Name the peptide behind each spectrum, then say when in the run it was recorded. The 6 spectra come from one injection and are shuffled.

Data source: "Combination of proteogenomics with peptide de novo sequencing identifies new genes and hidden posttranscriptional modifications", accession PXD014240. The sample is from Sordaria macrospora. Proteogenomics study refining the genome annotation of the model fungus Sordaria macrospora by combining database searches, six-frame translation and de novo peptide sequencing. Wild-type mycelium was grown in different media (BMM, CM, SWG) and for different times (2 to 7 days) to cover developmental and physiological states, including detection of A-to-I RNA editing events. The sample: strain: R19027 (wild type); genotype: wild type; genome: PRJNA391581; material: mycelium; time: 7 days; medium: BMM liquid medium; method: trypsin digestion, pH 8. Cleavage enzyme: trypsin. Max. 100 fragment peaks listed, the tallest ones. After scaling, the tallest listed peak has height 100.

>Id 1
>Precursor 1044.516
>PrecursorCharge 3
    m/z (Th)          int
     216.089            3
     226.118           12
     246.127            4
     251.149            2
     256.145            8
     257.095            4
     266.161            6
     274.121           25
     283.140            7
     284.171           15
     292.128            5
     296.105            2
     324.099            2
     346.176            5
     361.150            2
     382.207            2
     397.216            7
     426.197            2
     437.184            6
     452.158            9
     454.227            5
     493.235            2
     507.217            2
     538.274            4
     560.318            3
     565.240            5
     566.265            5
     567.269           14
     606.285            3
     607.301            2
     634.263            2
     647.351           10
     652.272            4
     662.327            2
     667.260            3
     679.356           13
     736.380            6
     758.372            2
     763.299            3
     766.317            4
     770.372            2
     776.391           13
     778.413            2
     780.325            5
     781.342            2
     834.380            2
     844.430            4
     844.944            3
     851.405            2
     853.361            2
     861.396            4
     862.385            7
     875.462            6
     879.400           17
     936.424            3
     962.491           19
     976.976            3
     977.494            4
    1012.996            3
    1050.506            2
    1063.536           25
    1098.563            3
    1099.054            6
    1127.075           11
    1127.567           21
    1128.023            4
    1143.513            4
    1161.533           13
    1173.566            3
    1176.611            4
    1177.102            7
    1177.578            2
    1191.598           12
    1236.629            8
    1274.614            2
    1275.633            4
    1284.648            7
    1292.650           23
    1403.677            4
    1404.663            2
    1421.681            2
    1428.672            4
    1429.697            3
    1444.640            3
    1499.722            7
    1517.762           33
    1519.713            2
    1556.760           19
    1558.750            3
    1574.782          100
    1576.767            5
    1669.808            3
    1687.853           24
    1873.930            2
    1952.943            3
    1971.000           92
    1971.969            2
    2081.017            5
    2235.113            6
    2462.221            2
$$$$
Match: LC[+57.0215]YQSQVGPQPWLGPQTQTSVESYIHK (prob. 0.99)
Interpreted peaks: 284.171: y2 | 560.318: y4 | 647.351: y5 | 776.391: y6 | 875.462: y7 | 962.491: y8 | 1063.536: y9 | 1191.598: y10 | 1292.650: y11 | 1517.762: y13 | 1574.782: y14 | 1687.853: y15 | 844.430: y15(2+) | 1873.930: y16 | 1971.000: y17 | 1098.563: y19(2+) | 1127.075: y20(2+) | 1176.611: y21(2+) | 1429.697: y25(2+) | 274.121: b2 | 437.184: b3 | 565.240: b4 | 652.272: b5 | 780.325: b6 | 879.400: b7 | 936.424: b8 | 1161.533: b10 | 1444.640: b12 | 266.161: y2-H2O | 758.372: y6-H2O | 1274.614: y11-H2O | 1275.633: y11-NH3 | 1403.677: y12-NH3 | 1499.722: y13-H2O | 1556.760: y14-H2O | 977.494: y17-NH3(2+) | 2081.017: y18-H2O | 2235.113: y20-H2O | 2462.221: y22-H2O | 634.263: b5-H2O | 763.299: b6-NH3 | 861.396: b7-H2O | 862.385: b7-NH3 | 1143.513: b10-H2O | 246.127: a2 | 851.405: a7 | 226.118: int. PQ | 251.149: int. IH | 283.140: int. GPQ | 292.128: int. YQ | 296.105: int. C[+57.0215]Y-CO | 324.099: int. C[+57.0215]Y | 382.207: int. QVGP | 452.158: int. C[+57.0215]YQ | 507.217: int. YQSQ | 679.356: int. PQPWLG | 1127.567: y20(2+) isotope
Retention time: 67.5 min

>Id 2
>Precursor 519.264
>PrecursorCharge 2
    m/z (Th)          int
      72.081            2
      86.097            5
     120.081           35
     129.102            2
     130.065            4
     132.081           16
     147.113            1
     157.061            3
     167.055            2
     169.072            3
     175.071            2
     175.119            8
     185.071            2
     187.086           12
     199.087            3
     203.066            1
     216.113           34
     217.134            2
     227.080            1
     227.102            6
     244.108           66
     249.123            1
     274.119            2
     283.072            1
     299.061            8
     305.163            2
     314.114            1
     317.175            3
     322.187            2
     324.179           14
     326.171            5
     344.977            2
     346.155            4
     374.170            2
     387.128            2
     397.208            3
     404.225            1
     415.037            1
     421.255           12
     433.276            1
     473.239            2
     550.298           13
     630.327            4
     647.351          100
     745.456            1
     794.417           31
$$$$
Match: GWFPEVFR (prob. 0.99)
Interpreted peaks: 175.119: y1 | 322.187: y2 | 421.255: y3 | 550.298: y4 | 647.351: y5 | 324.179: y5(2+) | 794.417: y6 | 244.108: b2 | 305.163: y2-NH3 | 404.225: y3-NH3 | 630.327: y5-NH3 | 216.113: a2 | 227.102: int. PE | 326.171: int. PEV | 374.170: int. FPE | 473.239: int. FPEV | 72.081: V immonium | 120.081: F immonium
Retention time: 70.7 min

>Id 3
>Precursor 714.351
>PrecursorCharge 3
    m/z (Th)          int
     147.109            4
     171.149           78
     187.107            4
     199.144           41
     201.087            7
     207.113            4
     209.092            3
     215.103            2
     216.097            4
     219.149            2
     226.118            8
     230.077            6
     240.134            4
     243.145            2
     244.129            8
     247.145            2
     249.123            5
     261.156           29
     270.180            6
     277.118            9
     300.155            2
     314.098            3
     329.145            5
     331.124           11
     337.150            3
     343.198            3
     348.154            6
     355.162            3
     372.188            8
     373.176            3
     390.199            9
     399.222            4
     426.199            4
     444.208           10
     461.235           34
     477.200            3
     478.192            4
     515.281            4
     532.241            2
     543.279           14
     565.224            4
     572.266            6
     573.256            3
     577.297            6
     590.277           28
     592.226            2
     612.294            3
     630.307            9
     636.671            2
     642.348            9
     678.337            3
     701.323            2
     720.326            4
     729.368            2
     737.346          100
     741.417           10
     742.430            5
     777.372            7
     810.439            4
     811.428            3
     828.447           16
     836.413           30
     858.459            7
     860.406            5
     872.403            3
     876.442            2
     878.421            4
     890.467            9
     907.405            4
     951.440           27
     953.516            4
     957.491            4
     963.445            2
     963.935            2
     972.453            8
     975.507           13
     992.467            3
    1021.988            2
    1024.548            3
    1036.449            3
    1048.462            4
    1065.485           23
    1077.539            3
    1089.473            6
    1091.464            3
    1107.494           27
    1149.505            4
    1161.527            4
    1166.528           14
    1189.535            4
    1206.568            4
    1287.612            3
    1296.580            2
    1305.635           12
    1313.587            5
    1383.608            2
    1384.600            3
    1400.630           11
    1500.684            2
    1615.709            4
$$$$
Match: VVAEKDVSFTNDVFEAENK (prob. 0.99)
Interpreted peaks: 261.156: y2 | 390.199: y3 | 461.235: y4 | 590.277: y5 | 737.346: y6 | 836.413: y7 | 951.440: y8 | 1065.485: y9 | 1166.528: y10 | 1313.587: y11 | 1400.630: y12 | 199.144: b2 | 270.180: b3 | 399.222: b4 | 642.348: b6 | 741.417: b7 | 828.447: b8 | 975.507: b9 | 1305.635: b12 | 243.145: y2-H2O | 244.129: y2-NH3 | 372.188: y3-H2O | 373.176: y3-NH3 | 444.208: y4-NH3 | 572.266: y5-H2O | 573.256: y5-NH3 | 720.326: y6-NH3 | 1048.462: y9-NH3 | 1149.505: y10-NH3 | 1296.580: y11-NH3 | 1383.608: y12-NH3 | 963.445: y17-NH3(2+) | 810.439: b8-H2O | 811.428: b8-NH3 | 957.491: b9-H2O | 1287.612: b12-H2O | 171.149: a2 | 187.107: int. VS | 201.087: int. AE | 215.103: int. DV | 216.097: int. TN | 219.149: int. VF-CO | 230.077: int. ND | 247.145: int. VF | 249.123: int. FT | 277.118: int. FE | 300.155: int. VAE | 329.145: int. NDV | 331.124: int. TND | 343.198: int. KDV | 348.154: int. FEA | 477.200: int. FEAE | 478.192: int. FTND | 1384.600: y12-NH3 isotope
Retention time: 48.5 min

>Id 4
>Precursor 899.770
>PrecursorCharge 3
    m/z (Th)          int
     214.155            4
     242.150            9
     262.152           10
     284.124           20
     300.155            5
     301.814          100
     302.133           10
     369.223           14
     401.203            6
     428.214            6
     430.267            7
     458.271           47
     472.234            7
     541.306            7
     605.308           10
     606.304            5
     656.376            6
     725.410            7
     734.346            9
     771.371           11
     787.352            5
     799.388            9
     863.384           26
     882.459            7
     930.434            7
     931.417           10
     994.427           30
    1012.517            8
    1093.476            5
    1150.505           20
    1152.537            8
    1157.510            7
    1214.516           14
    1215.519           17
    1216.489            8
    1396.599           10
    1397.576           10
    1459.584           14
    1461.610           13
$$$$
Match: ATEVALDAIQILGGMGYMEEM[+15.9949]PVSR (prob. 0.99)
Interpreted peaks: 262.152: y2 | 458.271: y4 | 605.308: y5 | 734.346: y6 | 863.384: y7 | 994.427: y8 | 1157.510: y9 | 1214.516: y10 | 1459.584: y13 | 799.388: y22(3+) | 302.133: b3 | 401.203: b4 | 472.234: b5 | 771.371: b8 | 1012.517: b10 | 541.306: y5-CH4SO | 930.434: y8-CH4SO | 284.124: b3-H2O | 214.155: int. IQ-CO | 242.150: int. IQ | 300.155: int. EVA | 428.214: int. DAIQ | 1215.519: y10 isotope
Retention time: 102.8 min

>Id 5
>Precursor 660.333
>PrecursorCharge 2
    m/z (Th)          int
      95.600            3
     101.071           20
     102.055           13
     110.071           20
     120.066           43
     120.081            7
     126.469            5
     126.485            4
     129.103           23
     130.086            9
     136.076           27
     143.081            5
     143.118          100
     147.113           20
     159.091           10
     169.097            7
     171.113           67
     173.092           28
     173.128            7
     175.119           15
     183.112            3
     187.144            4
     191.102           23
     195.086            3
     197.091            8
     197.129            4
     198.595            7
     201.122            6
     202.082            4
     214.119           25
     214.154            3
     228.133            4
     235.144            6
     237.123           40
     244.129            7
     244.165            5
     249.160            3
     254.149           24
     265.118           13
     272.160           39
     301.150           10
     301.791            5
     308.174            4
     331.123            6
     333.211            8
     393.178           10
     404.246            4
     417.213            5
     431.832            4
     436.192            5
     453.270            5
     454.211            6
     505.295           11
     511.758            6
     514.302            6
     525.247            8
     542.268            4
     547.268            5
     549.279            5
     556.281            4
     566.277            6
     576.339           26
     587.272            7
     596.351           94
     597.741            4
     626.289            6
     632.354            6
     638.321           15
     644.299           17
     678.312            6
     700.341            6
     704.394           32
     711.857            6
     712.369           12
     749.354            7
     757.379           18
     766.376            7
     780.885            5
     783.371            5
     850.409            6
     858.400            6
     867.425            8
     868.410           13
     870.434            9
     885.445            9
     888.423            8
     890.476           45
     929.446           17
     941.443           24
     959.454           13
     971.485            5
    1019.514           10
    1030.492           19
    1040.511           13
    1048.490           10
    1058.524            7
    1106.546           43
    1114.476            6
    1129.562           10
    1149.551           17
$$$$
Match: VNSEWQATASVK (prob. 0.99)
Interpreted peaks: 147.113: y1 | 333.211: y3 | 404.246: y4 | 505.295: y5 | 576.339: y6 | 704.394: y7 | 890.476: y8 | 1019.514: y9 | 1106.546: y10 | 214.119: b2 | 301.150: b3 | 129.103: y1-H2O | 130.086: y1-NH3 | 197.091: b2-NH3 | 101.071: Q immonium | 102.055: E immonium | 159.091: W immonium
Retention time: 26.1 min

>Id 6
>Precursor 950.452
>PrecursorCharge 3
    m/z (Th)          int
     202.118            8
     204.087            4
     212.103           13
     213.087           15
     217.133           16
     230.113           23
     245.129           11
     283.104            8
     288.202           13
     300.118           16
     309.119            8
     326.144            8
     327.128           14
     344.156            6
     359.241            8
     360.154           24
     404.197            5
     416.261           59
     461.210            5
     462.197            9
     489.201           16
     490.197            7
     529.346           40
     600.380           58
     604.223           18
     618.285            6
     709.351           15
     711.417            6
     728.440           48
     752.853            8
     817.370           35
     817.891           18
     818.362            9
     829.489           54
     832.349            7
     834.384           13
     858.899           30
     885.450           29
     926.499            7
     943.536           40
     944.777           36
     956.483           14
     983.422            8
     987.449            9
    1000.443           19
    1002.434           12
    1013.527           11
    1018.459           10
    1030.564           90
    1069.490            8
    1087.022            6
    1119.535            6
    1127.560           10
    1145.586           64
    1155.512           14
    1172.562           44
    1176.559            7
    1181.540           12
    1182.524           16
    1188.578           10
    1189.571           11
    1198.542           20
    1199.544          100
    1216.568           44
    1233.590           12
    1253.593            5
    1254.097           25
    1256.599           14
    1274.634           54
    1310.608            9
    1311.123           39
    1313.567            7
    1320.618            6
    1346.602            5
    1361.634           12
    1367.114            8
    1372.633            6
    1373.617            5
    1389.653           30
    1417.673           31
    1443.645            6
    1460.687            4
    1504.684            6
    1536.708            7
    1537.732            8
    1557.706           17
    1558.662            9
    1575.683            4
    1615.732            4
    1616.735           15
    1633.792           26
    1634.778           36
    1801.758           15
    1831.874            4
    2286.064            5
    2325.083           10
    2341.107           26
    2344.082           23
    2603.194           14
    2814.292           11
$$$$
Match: QTNYGNRPSPTPFDEDSNTQALGAIR (prob. 0.99)
Interpreted peaks: 288.202: y2 | 359.241: y3 | 416.261: y4 | 529.346: y5 | 600.380: y6 | 728.440: y7 | 829.489: y8 | 943.536: y9 | 1030.564: y10 | 1145.586: y11 | 1274.634: y12 | 1389.653: y13 | 1536.708: y14 | 1633.792: y15 | 1831.874: y17 | 1253.593: y23(2+) | 1310.608: y24(2+) | 230.113: b2 | 344.156: b3 | 834.384: b7 | 1018.459: b9 | 1216.568: b11 | 1460.687: b13 | 711.417: y7-NH3 | 926.499: y9-NH3 | 1013.527: y10-NH3 | 1127.560: y11-H2O | 1372.633: y13-NH3 | 1616.735: y15-NH3 | 858.899: y16-H2O(2+) | 2325.083: y22-H2O | 2603.194: y24-NH3 | 212.103: b2-H2O | 213.087: b2-NH3 | 326.144: b3-H2O | 327.128: b3-NH3 | 489.201: b4-H2O | 490.197: b4-NH3 | 817.370: b7-NH3 | 1000.443: b9-H2O | 1198.542: b11-H2O | 1199.544: b11-NH3 | 1443.645: b13-NH3 | 1557.706: b14-H2O | 1801.758: b16-H2O | 1002.434: b18-NH3(2+) | 202.118: a2 | 1188.578: a11 | 944.777: precursor-NH3(3+) | 217.133: int. PF-CO | 245.129: int. PF | 360.154: int. PFD | 604.223: int. PFDED
Probably co-isolated: ALPDSPSGGYAPAVVDC[+57.0215]PK, charge 2, m/z 950.96; its peaks: 404.197: y3 | 885.450: y8 | 956.483: y9 | 1233.590: y12 | 1320.618: y13 | 1417.673: y14
Retention time: 48.9 min